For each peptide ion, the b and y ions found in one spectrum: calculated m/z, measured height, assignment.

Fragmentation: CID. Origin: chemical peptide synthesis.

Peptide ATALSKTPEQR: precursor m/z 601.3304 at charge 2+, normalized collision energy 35
175.119, 2 (y1)
244.129, 6 (b3)
303.178, 47 (y2)
357.213, 10 (b4)
379.711, 3 (y6^2)
423.227, 7 (y7^2)
432.220, 2 (y3)
444.245, 17 (b5)
479.769, 21 (y8^2)
515.288, 41 (y9^2)
529.273, 77 (y4)
565.812, 13 (y10^2)
572.340, 19 (b6)
630.321, 100 (y5)
673.388, 33 (b7)
758.416, 47 (y6)
770.441, 2 (b8)
845.448, 84 (y7)
899.483, 33 (b9)
958.532, 9 (y8)
1027.542, 2 (b10)
1029.569, 5 (y9)

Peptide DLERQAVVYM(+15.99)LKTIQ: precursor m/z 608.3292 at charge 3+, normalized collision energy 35
406.717, 2 (b7^2)
456.251, 3 (b8^2)
456.747, 9 (y7^2)
489.303, 3 (y4)
506.281, 2 (y8^2)
537.783, 3 (b9^2)
591.334, 2 (y10^2)
667.842, 5 (b11^2)
713.358, 1 (b6)
731.890, 3 (b12^2)
733.413, 1 (y12^2)
749.423, 4 (y6)
782.414, 8 (b13^2)
797.935, 2 (y13^2)
812.426, 4 (b7)
838.956, 100 (b14^2)
911.495, 5 (b8)
912.486, 6 (y7)
1011.554, 2 (y8)

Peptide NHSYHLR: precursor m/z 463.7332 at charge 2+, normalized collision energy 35
175.119, 5 (y1)
252.109, 48 (b2)
288.203, 5 (y2)
339.141, 6 (b3)
406.712, 33 (y6^2)
425.262, 12 (y3)
502.204, 1 (b4)
588.325, 32 (y4)
639.263, 3 (b5)
675.357, 100 (y5)
752.347, 5 (b6)

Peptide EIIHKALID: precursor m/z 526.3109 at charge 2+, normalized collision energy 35
243.134, 14 (b2)
247.129, 21 (y2)
348.706, 14 (y6^2)
405.248, 100 (y7^2)
431.250, 7 (y4)
459.792, 79 (b8^2)
461.790, 21 (y8^2)
493.277, 14 (b4)
559.345, 43 (y5)
621.372, 7 (b5)
696.404, 64 (y6)
805.493, 29 (b7)
809.488, 43 (y7)

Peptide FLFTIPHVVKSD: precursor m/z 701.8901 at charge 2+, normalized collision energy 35
221.077, 1 (y2)
261.160, 8 (b2)
349.172, 13 (y3)
391.214, 2 (y7^2)
408.228, 5 (b3)
428.739, 1 (b7^2)
447.756, 2 (y8^2)
448.240, 8 (y4)
498.280, 3 (y9^2)
509.276, 9 (b4)
527.808, 1 (b9^2)
547.309, 5 (y5)
571.814, 26 (y10^2)
591.855, 4 (b10^2)
622.360, 12 (b5)
628.356, 7 (y11^2)
635.371, 18 (b11^2)
684.367, 26 (y6)
781.420, 100 (y7)
856.472, 5 (b7)
894.504, 10 (y8)
955.540, 10 (b8)
995.552, 16 (y9)
1054.608, 23 (b9)
1142.620, 15 (y10)
1182.703, 3 (b10)

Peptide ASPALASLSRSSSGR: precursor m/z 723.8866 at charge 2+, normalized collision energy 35
232.140, 3 (y2)
256.129, 8 (b3)
319.172, 8 (y3)
327.166, 11 (b4)
406.204, 17 (y4)
425.230, 4 (y8^2)
440.250, 16 (b5)
468.746, 9 (y9^2)
477.772, 2 (b10^2)
493.237, 52 (y5)
504.265, 11 (y10^2)
511.287, 13 (b6)
521.288, 7 (b11^2)
560.807, 12 (y11^2)
596.326, 14 (y12^2)
598.320, 12 (b7)
608.320, 7 (b13^2)
636.831, 62 (b14^2)
644.852, 100 (y13^2)
649.338, 12 (y6)
688.368, 46 (y14^2)
711.404, 41 (b8)
736.370, 7 (y7)
798.436, 3 (b9)
849.454, 11 (y8)
936.486, 20 (y9)
954.537, 30 (b10)
1007.523, 16 (y10)
1041.569, 16 (b11)
1120.607, 7 (y11)
1128.601, 8 (b12)
1191.644, 6 (y12)
1215.633, 4 (b13)
1272.654, 28 (b14)
1288.697, 2 (y13)

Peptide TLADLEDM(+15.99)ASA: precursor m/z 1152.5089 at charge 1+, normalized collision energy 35
510.186, 6 (y5)
514.287, 4 (b5)
639.229, 9 (y6)
643.330, 12 (b6)
752.313, 10 (y7)
758.357, 23 (b7)
867.340, 9 (y8)
905.392, 38 (b8)
938.377, 22 (y9)
976.429, 100 (b9)
1063.461, 91 (b10)

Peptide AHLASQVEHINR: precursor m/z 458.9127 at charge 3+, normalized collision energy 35
209.103, 21 (b2)
270.156, 4 (y4^2)
289.162, 3 (y2)
304.661, 2 (b6^2)
322.187, 12 (b3)
384.212, 1 (y6^2)
393.224, 2 (b4)
402.246, 5 (y3)
487.246, 3 (b9^2)
491.757, 10 (y8^2)
527.275, 24 (y9^2)
539.305, 7 (y4)
543.788, 1 (b10^2)
583.817, 100 (y10^2)
608.315, 3 (b6)
652.347, 1 (y11^2)
668.347, 5 (y5)
707.383, 2 (b7)
767.416, 2 (y6)
836.426, 1 (b8)

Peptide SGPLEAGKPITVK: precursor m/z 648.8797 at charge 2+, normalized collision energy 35
242.114, 8 (b3)
246.181, 4 (y2)
347.229, 8 (y3)
355.198, 5 (b4)
460.313, 1 (y4)
471.785, 5 (y9^2)
484.240, 12 (b5)
528.327, 3 (y10^2)
555.277, 10 (b6)
557.366, 41 (y5)
575.827, 2 (b12^2)
576.853, 89 (y11^2)
605.364, 15 (y12^2)
612.299, 4 (b7)
685.461, 11 (y6)
740.394, 9 (b8)
742.482, 61 (y7)
813.519, 100 (y8)
942.562, 45 (y9)
950.531, 12 (b10)
1051.578, 12 (b11)
1055.646, 7 (y10)
1150.647, 19 (b12)
1152.699, 1 (y11)